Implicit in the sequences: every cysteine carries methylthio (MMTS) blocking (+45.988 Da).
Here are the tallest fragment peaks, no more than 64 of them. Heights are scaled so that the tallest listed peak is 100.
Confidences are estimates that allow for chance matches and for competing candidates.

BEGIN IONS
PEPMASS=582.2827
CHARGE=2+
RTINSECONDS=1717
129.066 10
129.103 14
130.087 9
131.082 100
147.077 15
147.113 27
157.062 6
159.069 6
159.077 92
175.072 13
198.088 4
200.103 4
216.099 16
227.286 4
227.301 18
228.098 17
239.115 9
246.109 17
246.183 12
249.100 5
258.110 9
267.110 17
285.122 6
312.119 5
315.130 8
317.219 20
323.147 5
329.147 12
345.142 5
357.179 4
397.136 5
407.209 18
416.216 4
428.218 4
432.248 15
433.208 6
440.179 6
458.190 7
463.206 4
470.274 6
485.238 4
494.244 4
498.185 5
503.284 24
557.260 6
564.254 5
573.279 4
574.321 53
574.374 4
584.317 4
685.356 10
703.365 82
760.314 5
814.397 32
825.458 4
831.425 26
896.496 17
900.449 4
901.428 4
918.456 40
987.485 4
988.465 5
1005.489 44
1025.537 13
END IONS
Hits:
1) SASSQEAADAVK, 0.99
Formula: C46H78N14O21
Intensity explained: 80%
Backbone bonds with an ion: 10 of 11
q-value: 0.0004
Matched peaks: 129.10: y1-H2O, 130.09: y1-NH3, 131.08: a2, 147.08: internal SS-CO, 147.11: y1, 157.06: internal SS-H2O, 159.08: b2, 175.07: internal SS, 198.09: internal SQ-H2O, 216.10: internal SQ, 228.10: b3-H2O, 246.11: b3, 246.18: y2, 258.11: internal QE, 315.13: b4-H2O, 317.22: y3, 329.15: internal QEA, 345.14: internal SQE, 357.18: internal ADAV, 407.21: y8-H2O++, 416.22: y8++, 432.25: y4, 494.24: y10-H2O++, 503.28: y5, 573.28: precursor-H2O++, 574.32: y6, 685.36: y7-H2O, 703.37: y7, 814.40: y8-NH3, 831.43: y8, 900.45: y9-H2O, 901.43: y9-NH3, 918.46: y9, 987.49: y10-H2O, 988.47: y10-NH3, 1005.49: y10

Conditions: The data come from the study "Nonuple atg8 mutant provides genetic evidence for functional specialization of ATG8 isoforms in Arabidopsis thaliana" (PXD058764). The sample is from Arabidopsis thaliana. For digestion, trypsin was used. Run on Orbitrap Exploris 480, fragmented with HCD.